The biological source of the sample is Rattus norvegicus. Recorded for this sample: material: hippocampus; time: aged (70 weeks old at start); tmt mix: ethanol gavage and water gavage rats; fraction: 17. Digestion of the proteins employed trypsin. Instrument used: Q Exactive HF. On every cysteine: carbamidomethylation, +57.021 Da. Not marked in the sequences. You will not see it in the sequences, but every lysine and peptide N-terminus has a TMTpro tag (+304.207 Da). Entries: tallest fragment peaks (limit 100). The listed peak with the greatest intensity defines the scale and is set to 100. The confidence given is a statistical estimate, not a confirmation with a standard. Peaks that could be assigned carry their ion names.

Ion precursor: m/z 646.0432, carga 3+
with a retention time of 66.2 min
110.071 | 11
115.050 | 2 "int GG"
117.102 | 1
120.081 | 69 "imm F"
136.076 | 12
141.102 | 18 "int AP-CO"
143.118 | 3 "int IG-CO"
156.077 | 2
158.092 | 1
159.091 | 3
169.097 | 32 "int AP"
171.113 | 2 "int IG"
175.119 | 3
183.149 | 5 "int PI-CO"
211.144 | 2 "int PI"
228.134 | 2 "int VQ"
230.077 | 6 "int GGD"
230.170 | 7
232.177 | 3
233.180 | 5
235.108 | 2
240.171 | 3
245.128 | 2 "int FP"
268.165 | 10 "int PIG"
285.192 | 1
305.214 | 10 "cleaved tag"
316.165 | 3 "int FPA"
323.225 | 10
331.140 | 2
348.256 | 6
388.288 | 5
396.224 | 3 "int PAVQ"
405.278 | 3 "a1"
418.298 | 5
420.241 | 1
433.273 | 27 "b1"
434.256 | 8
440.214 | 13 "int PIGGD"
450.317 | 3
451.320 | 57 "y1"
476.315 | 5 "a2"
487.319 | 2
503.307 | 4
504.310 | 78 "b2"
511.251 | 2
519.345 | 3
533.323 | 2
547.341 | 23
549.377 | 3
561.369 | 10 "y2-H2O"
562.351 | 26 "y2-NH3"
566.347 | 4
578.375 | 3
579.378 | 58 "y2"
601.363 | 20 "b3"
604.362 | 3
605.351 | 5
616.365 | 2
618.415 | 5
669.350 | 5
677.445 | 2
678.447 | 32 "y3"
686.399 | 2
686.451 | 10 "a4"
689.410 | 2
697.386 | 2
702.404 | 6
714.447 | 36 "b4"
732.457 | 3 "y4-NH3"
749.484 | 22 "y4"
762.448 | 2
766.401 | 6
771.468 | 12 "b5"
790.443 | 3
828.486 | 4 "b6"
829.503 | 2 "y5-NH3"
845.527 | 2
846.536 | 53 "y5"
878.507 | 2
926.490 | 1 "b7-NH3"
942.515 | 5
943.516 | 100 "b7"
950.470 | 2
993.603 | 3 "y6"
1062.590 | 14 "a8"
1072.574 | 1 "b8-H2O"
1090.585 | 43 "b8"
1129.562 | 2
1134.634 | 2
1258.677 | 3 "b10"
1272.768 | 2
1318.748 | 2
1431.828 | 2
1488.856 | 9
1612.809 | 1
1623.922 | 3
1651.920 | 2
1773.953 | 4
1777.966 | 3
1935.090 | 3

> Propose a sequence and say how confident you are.
QAPIGGDFPAVQK - very strong, 99%
Looks chimeric with: LEGWCCQMDK, 3+, precursor 645.65. Ions: b2 547.341, y2 566.347, b3 604.362, y3 697.386, b4 790.443, b5 950.470